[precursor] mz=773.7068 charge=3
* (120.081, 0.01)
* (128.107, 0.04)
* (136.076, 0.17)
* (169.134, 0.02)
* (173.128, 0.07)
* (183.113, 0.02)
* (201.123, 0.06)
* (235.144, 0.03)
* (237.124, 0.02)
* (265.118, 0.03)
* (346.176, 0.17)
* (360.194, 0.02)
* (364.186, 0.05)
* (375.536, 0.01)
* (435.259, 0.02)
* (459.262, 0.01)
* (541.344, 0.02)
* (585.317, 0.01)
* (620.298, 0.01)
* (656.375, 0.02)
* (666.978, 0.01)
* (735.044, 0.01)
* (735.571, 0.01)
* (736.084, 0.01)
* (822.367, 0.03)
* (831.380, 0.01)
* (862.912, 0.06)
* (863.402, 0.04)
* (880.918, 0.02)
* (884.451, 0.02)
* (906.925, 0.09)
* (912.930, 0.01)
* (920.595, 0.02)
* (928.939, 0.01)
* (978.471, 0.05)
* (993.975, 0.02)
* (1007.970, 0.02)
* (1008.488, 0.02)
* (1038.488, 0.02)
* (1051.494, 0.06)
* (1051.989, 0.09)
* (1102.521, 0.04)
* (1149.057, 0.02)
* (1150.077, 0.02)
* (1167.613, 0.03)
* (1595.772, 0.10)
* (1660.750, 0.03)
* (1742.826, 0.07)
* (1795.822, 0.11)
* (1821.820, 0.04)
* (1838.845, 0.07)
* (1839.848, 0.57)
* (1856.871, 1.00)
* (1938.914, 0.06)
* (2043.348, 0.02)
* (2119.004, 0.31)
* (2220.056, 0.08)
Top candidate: SLYVMM[+15.9949]TVTNWFNHVRSAF
Estimated confidence: 0.75
Not ruled out: SLYVM[+15.9949]MTVTNWFNHVRSAF - 0.10
Localization is not certain.
Precursor neutral mass: 2318.099 Da
Labelled peaks under the best match:
* (120.081, 0.01) <imm(F)>
* (128.107, 0.04) <?>
* (136.076, 0.17) <imm(Y)>
* (169.134, 0.02) <?>
* (173.128, 0.07) <a(2)>
* (183.113, 0.02) <b(2)-H2O>
* (201.123, 0.06) <b(2)>
* (235.144, 0.03) <?>
* (237.124, 0.02) <y(2)>
* (265.118, 0.03) <?>
* (346.176, 0.17) <b(3)-H2O>
* (360.194, 0.02) <?>
* (364.186, 0.05) <b(3)>
* (375.536, 0.01) <?>
* (435.259, 0.02) <?>
* (459.262, 0.01) <?>
* (541.344, 0.02) <?>
* (585.317, 0.01) <?>
* (620.298, 0.01) <?>
* (656.375, 0.02) <?>
* (666.978, 0.01) <?>
* (735.044, 0.01) <?>
* (735.571, 0.01) <?>
* (736.084, 0.01) <?>
* (822.367, 0.03) <?>
* (831.380, 0.01) <?>
* (862.912, 0.06) <?>
* (863.402, 0.04) <y(14)^2>
* (880.918, 0.02) <?>
* (884.451, 0.02) <?>
* (906.925, 0.09) <?>
* (912.930, 0.01) <?>
* (920.595, 0.02) <?>
* (928.939, 0.01) <y(15)^2>
* (978.471, 0.05) <y(16)^2>
* (993.975, 0.02) <?>
* (1007.970, 0.02) <?>
* (1008.488, 0.02) <?>
* (1038.488, 0.02) <?>
* (1051.494, 0.06) <y(17)-NH3^2>
* (1051.989, 0.09) <y(17)-NH3^2 M+1>
* (1102.521, 0.04) <?>
* (1149.057, 0.02) <?>
* (1150.077, 0.02) <?>
* (1167.613, 0.03) <?>
* (1595.772, 0.10) <?>
* (1660.750, 0.03) <?>
* (1742.826, 0.07) <?>
* (1795.822, 0.11) <?>
* (1821.820, 0.04) <b(15)-H2O>
* (1838.845, 0.07) <y(15)-H2O>
* (1839.848, 0.57) <b(15)>
* (1856.871, 1.00) <y(15)>
* (1938.914, 0.06) <y(16)-NH3>
* (2043.348, 0.02) <?>
* (2119.004, 0.31) <y(17)>
* (2220.056, 0.08) <?>

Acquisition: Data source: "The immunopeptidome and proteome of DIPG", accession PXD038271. The sample material stems from Homo sapiens. The peptides were not produced by a protease digestion step.